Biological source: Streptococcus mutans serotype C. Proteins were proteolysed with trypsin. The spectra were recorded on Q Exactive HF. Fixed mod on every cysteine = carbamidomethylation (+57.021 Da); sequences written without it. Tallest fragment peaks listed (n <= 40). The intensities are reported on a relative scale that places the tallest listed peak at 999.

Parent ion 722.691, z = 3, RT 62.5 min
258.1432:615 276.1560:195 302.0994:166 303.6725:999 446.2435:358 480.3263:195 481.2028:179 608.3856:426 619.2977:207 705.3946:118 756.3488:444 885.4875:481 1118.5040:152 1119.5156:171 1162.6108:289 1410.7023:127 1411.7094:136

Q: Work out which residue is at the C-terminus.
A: It is lysine (K).

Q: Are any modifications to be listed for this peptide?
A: No, there is none to report.

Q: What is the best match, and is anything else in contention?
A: RPLIQNYYNFTHIDDEK
Reliability: firm

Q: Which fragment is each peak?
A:
y(2): 276.16
y(5): 619.30
y(6): 756.35
y(9): 1118.50
b(4): 480.33
b(5): 608.39
b(7): 885.49
b(9): 1162.61
b(11): 1410.70
y(2)-H2O: 258.14
b(6)-NH3: 705.39
int. HIDD: 481.20
y(9) iso1: 1119.52
b(11) iso1: 1411.71

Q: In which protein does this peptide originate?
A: U32 family peptidase (IGS65_004265, A0AAX1K5F0), residues 174 to 190.

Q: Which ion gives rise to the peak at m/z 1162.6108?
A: m/z 1162.6108: b(9), the first 9 residues (RPLIQNYYN), charge 1+.

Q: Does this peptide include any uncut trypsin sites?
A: No.